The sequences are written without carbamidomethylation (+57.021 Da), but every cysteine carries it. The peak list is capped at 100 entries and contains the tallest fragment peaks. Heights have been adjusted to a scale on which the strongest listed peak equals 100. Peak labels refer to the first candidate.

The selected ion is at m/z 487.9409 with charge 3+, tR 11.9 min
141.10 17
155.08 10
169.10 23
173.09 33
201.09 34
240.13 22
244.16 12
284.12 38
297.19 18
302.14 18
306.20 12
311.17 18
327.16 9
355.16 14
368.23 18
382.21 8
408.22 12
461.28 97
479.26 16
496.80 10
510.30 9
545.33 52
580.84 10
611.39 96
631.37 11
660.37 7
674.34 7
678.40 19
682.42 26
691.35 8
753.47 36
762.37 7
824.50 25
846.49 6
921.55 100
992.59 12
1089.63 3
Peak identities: 244.16 -> y(2), 611.39 -> y(6), 306.20 -> y(6)(2+), 682.42 -> y(7), 753.47 -> y(8), 824.50 -> y(9), 921.55 -> y(10), 461.28 -> y(10)(2+), 992.59 -> y(11), 496.80 -> y(11)(2+), 1089.63 -> y(12), 545.33 -> y(12)(2+), 580.84 -> y(13)(2+), 631.37 -> y(14)(2+), 201.09 -> b(2), 302.14 -> b(3), 297.19 -> y(3)-H2O, 284.12 -> b(3)-H2O, 355.16 -> b(4)-H2O, 691.35 -> b(8)-H2O, 762.37 -> b(9)-H2O, 173.09 -> a(2), 141.10 -> internal AP-CO, 169.10 -> internal AP, 240.13 -> internal APA, 311.17 -> internal APAA, 368.23 -> internal APAK, 408.22 -> internal PAPAA, 479.26 -> internal PAPAAA
Ranking:
#1 AETAPAPAAAPAKAPK (very strong, 99%)
Modifications: none
Elemental formula: C65H108N18O20
Bond coverage: 10 of 15
Measured neutral mass: 1460.801 Da
Residues whose order the peaks leave open: A1-E2, P11-A14, P15-K16

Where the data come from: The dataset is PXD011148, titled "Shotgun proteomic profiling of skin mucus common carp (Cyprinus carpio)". Species: Cyprinus carpio. Sample conditions: material: skin mucus; treatment: non-exposed control; group: non-exposed control. The proteins underwent trypsin digestion. MS used: TripleTOF 5600.